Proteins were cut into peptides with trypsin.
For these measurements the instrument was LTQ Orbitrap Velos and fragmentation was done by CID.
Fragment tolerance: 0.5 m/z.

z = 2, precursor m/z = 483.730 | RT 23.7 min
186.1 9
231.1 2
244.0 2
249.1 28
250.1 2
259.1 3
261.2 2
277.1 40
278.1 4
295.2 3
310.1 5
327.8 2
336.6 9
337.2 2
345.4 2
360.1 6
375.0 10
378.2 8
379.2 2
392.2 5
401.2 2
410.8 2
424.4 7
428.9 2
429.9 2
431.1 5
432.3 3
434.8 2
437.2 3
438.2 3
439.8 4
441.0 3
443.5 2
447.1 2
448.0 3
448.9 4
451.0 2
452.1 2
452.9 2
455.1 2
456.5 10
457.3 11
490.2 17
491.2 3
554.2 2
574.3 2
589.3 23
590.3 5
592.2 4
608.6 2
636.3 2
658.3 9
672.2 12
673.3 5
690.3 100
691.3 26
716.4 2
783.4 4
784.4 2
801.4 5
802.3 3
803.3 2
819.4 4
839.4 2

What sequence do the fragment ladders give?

The precursor ion (m/z 483.730, charge 2+) has a neutral mass of 965.445 Da.

y ladder (C-terminus first), start = water + proton (19.018):
y2 261.2: +242.2 = perhaps E + L/I, or K/Q + N (order unknown)
y3 375.0: +113.8 = N
y4 490.2: +115.2 = D
y5 589.3: +99.1 = V
y6 690.3: +101.0 = T
y7 819.4: +129.1 = E
From the final y ion to the full peptide (MH+): 147.1 = F

The b-ion series, read from the N-terminus, with a start of 1.007 (one proton):
b2 277.1: +276.1 = perhaps E + F, or E + M(+15.99), or L/I + Y (order unknown)
b3 378.2: +101.1 = T
b5 592.2: +214.0 = perhaps D + V, or L/I + T (order unknown)
MH+ less water exceeds the last b ion by 356.2, corresponding to an unread stretch

So far the sequence reads FETVDN[gap 242.2], with masses in place of the unread parts.

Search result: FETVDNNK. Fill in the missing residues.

Gap 242.2 -> NK (242.138)
Peptide mass: 965.445 Da (calculated).

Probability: 0.99
Peak labels: 261.2 y2; 375.0 y3; 490.2 y4; 589.3 y5; 295.2 y5++; 690.3 y6; 819.4 y7; 277.1 b2; 378.2 b3; 592.2 b5; 672.2 y6-H2O; 336.6 y6-H2O++; 801.4 y7-H2O; 259.1 b2-H2O; 360.1 b3-H2O; 249.1 a2; 379.2 b3 13C; 491.2 y4 13C; 590.3 y5 13C; 691.3 y6 13C